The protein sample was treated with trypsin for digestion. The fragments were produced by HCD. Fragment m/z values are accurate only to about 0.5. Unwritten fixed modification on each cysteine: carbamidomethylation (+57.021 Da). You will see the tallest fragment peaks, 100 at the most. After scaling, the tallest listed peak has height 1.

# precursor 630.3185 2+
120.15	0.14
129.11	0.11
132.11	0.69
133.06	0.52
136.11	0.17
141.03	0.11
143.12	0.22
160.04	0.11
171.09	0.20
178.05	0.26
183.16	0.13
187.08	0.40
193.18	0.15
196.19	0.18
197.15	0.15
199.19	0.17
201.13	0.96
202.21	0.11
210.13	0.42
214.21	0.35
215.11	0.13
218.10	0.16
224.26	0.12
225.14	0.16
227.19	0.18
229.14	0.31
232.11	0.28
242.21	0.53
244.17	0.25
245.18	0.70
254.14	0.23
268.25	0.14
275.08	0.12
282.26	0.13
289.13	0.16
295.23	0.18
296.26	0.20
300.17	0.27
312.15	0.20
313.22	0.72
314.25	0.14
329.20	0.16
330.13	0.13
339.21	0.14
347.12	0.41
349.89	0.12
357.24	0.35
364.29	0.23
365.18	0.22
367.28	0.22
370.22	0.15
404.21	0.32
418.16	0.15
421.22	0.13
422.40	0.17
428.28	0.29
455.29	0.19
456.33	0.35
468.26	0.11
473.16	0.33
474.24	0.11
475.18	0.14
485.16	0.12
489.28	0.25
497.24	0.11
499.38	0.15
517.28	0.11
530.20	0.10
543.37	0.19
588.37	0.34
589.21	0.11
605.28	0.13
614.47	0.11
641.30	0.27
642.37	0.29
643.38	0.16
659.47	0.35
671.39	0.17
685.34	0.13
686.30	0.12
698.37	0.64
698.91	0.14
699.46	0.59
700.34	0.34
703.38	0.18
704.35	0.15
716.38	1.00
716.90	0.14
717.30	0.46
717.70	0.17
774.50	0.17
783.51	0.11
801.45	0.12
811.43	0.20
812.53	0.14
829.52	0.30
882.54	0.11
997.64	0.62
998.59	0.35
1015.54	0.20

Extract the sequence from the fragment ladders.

Precursor neutral mass is 1258.622 Da (m/z 630.3185, charge state 2+).

Take a proton (1.007) as the start and read the b series from the N-terminus:
b2 242.21: +241.20 = a gap that fits K/Q + L/I (order open)
b3 313.22: +71.01 = A
b4 473.16: +159.94 = C(+57.02)
b5 530.20: +57.04 = G
b6 659.47: +129.27 = E
b7 716.38: +56.91 = G
b8 829.52: +113.14 = L/I
b? 1015.54: +186.02 = a gap that fits W, or A + D, or E + G, or S + V (order open)
Difference between MH+ less water and the last b ion: 226.08 = a gap that fits E + P, or L/I + L/I (order open)

Together the steps give [241.20 Da]ACGEGL[186.02 Da][226.08 Da], with each open stretch written as its mass. L = Leu or Ile.

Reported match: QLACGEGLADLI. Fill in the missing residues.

241.20 = QL (calculated 241.143)
186.02 = AD (calculated 186.064)
226.08 = LI (calculated 226.168)
The whole peptide comes to 1258.623 Da, against 1258.622 measured.

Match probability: 0.99
Explained peaks:
y1	132.11
y2	245.18
b2	242.21
b3	313.22
b4	473.16
b5	530.20
b6	659.47
b7	716.38
b8	829.52
b10	1015.54
y2-18	227.19
b2-18	224.26
b2-17	225.14
b3-18	295.23
b3-17	296.26
b4-18	455.29
b4-17	456.33
b6-18	641.30
b7-18	698.37
b8-18	811.43
a2	214.21
b4 iso1	474.24